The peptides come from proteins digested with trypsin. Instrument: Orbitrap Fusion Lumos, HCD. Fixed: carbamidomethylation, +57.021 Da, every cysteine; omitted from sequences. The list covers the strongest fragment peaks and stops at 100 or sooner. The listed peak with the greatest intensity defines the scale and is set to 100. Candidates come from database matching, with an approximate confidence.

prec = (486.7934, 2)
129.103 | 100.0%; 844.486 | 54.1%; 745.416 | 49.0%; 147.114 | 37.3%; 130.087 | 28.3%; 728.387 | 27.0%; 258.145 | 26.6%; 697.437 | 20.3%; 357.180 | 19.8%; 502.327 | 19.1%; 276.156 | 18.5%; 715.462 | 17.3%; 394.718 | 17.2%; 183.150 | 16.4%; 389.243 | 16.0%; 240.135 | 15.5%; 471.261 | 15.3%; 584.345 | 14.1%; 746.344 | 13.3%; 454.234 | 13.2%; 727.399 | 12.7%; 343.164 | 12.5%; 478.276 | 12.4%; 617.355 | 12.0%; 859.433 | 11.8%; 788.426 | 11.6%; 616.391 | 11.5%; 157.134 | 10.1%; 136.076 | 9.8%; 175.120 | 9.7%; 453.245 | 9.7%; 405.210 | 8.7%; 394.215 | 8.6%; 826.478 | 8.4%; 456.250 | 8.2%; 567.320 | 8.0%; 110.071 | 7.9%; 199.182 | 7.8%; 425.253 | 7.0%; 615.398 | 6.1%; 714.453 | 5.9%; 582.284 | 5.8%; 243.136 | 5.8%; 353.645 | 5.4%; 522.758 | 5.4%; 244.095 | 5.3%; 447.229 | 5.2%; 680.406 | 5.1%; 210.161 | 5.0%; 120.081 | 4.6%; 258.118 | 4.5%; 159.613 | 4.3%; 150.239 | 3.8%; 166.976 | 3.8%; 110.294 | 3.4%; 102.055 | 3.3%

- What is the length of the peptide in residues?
  Length: 8 residues.

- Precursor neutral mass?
  It is 971.572 Da, since (m/z − 1.00728) × 2 gives that value.

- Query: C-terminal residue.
  Lysine, i.e. K.

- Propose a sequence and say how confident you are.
  KVQDILEK - 0.99

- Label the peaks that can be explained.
  - Imm-E, 102.055
- y1-18, 129.103
- y1-17, 130.087
- y1, 147.114
- b2-18, 210.161
- internal-LE, 243.136
- internal-QD, 244.095
- y2-18, 258.145
- y2, 276.156
- internal-VQD, 343.164
- internal-QDI, 357.180
- y3, 389.243
- b4-18, 453.245
- b4-17, 454.234
- internal-VQDI, 456.250
- b4, 471.261
- precursor-17^2+, 478.276
- y4, 502.327
- b5-17, 567.320
- b5, 584.345
- y5, 617.355
- b6-17, 680.406
- b6, 697.437
- y6-18, 727.399
- y6-17, 728.387
- y6, 745.416
- b7, 826.478
- y7, 844.486

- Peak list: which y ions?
  y1, y2, y3, y4, y5, y6 and y7.